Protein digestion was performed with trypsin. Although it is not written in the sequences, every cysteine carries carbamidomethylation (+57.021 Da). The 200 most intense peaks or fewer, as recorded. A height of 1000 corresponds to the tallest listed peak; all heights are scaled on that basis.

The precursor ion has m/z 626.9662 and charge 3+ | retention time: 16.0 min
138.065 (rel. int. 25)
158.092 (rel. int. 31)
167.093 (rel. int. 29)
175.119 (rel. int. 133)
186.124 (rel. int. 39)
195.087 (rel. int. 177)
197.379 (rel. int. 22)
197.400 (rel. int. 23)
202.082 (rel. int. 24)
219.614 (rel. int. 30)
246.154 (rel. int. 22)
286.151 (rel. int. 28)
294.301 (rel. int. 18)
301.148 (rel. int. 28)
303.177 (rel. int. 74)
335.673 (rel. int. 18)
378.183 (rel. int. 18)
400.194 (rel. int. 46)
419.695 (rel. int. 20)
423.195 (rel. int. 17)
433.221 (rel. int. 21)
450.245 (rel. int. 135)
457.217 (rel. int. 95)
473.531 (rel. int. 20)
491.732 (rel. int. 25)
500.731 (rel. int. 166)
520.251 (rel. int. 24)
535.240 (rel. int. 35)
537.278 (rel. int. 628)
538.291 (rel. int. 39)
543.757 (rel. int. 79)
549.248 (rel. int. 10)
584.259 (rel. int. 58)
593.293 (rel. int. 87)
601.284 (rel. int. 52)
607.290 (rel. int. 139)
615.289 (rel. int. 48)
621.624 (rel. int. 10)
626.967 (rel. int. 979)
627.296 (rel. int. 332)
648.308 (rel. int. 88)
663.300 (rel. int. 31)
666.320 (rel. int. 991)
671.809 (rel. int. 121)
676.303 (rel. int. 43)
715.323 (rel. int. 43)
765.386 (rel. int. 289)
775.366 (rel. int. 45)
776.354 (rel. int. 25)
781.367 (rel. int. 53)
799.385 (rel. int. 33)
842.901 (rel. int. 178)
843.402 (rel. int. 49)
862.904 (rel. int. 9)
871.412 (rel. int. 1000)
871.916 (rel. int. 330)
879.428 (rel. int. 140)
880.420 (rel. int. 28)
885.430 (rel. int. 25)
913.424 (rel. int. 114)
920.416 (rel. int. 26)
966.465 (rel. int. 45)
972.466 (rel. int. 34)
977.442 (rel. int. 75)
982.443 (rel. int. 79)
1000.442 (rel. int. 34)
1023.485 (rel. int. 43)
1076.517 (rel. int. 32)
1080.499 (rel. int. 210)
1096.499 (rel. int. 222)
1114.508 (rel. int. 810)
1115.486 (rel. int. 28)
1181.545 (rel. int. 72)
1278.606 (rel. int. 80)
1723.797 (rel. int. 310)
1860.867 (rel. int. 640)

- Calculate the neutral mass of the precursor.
  The expression (m/z − 1.00728) × 3 evaluates to 1877.877 Da.

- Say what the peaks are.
  y1-NH3 (158.092); a2 (167.093); y1 (175.119); b2 (195.087); internal SN (202.082); b4^2 (219.614); y2 (246.154); y3-NH3 (286.151); b5^2 (301.148); y3 (303.177); b7^2 (400.194); b8-H2O^2 (419.695); y4-NH3 (433.221); y4 (450.245); b9^2 (457.217); b10-H2O^2 (491.732); b10^2 (500.731); y5-NH3 (520.251); y5 (537.278); b11-NH3^2 (549.248); b5-NH3 (584.259); b5 (601.284); b12^2 (607.290); precursor^3 (626.967); precursor^3+i (627.296); y6-H2O (648.308); b13-NH3^2 (663.300); y6 (666.320); b13^2 (671.809); b14^2 (715.323); y7 (765.386); b7-H2O (781.367); b7 (799.385); y16^2 (842.901); y16^2+i (843.402); y17-NH3^2 (862.904); y17^2 (871.412); y17^2+i (871.916); y8 (879.428); a9 (885.430); b9 (913.424); y9 (966.465); a10 (972.466); b10-H2O (982.443); b10 (1000.442); y10 (1023.485); y11 (1080.499); b11-H2O (1096.499); b11 (1114.508); y12 (1181.545); y13 (1278.606); y17-H2O (1723.797)

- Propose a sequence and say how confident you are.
  HGSRYPTGGSNVESFGAR
Reliability: high
Other candidates: none found

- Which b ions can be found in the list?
  b2, b4, b5, b7, b9, b10, b11, b12, b13 and b14.

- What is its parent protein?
  3-phytase (SMACR_02975, A0A8S8ZYR7), residues 204 to 221.

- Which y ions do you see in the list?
  y1, y2, y3, y4, y5, y6, y7, y8, y9, y10, y11, y12, y13, y16 and y17.